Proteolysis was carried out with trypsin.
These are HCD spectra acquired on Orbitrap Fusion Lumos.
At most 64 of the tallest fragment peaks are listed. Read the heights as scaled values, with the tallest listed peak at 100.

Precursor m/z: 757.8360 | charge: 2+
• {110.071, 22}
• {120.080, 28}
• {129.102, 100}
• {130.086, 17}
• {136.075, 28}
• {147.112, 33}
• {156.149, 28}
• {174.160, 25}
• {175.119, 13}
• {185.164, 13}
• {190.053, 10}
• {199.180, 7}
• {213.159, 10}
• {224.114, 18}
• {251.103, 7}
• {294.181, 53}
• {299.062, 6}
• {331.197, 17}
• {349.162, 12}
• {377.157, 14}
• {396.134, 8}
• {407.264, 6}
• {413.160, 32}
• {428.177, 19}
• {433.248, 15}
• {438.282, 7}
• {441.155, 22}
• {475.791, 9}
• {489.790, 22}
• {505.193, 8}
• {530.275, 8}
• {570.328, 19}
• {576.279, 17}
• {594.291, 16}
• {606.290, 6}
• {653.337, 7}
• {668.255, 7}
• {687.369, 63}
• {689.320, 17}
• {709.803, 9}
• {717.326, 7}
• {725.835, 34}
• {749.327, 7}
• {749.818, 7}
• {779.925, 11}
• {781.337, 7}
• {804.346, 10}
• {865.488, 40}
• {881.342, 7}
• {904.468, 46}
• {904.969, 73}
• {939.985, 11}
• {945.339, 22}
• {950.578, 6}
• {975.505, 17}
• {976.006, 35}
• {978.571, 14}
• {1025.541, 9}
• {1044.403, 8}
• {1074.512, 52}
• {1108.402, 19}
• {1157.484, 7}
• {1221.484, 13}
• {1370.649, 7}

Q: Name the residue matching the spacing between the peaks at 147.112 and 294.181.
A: Gap of 147.069 observed, consistent with residue mass 147.068 for phenylalanine (F).

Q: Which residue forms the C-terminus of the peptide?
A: K (lysine).

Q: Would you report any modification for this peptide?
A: Yes, record acetylation on the N-terminus and oxidation on M1.

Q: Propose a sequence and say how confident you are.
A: [+42.0106]-M[+15.9949]NHPEYDYLFK
Posterior probability: 0.99

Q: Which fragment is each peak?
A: y1 at 147.112; y2 at 294.181; y3 at 407.264; y4 at 570.328; y8 at 1074.512; y9^2 at 606.290; b1 at 190.053; b3 at 441.155; b7 at 945.339; b8 at 1108.402; b9 at 1221.484; y1-H2O at 129.102; y1-NH3 at 130.086; b3-CH4SO at 377.157; b7-CH4SO at 881.342; b8-CH4SO at 1044.403; b9-CH4SO at 1157.484; a3 at 413.160; precursor-CH4SO^2 at 725.835; precursor-NH3^2 at 749.327; internal NHP at 349.162; internal PEYD at 505.193; internal PEYDY at 668.255; internal PEYDYL at 781.337; immonium H at 110.071; immonium F at 120.080; immonium Y at 136.075

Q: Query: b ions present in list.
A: b1, b3, b7, b8 and b9.

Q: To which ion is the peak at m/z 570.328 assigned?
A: Assignment for m/z 570.328: y4, i.e. the last 4 residues (YLFK), charge 1+.